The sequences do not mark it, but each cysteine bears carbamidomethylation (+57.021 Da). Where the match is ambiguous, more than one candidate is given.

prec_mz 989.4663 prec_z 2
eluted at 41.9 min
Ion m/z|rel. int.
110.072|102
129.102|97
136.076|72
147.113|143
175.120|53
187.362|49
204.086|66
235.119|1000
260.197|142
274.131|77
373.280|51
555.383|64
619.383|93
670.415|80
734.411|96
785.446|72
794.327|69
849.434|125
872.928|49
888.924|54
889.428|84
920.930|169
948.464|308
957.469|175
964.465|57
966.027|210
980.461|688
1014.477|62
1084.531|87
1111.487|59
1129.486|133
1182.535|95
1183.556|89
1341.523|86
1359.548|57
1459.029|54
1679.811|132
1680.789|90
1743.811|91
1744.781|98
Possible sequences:
* HPSYNSNTLDN(deam)DVM(ox)LIK (secure, 99%)
PTMs: deamidation on N11 and oxidation on M14
Theoretical neutral mass: 1976.9150 Da
Precursor mass error: +1.6 ppm
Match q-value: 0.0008
Observed mass: 1976.918 Da
Residues the ladder does not order: S3-L9, V13-M14
Ion assignments:
235.119: b2
980.461: p-H2O++
957.469: p-CH4SO++
920.930: y16++
147.113: y1
260.197: y2
1129.486: b10
1679.811: y15-CH4SO
849.434: y7
110.072: H immonium
129.102: y1-H2O
734.411: y6
619.383: y5
1743.811: y15
1341.523: b12-H2O
670.415: y6-CH4SO
136.076: Y immonium
794.327: b14-H2O++
555.383: y5-CH4SO
1014.477: b9
1111.487: b10-H2O
1359.548: b12
964.465: y8
373.280: y3

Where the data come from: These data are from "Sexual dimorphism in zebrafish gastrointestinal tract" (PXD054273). The biological material was derived from Danio rerio. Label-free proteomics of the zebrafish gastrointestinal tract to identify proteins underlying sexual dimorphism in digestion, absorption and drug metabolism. Conditions of this sample: material: gastrointestinal tract. Enzyme used for proteolysis: trypsin. Measured on Q Exactive HF (HCD).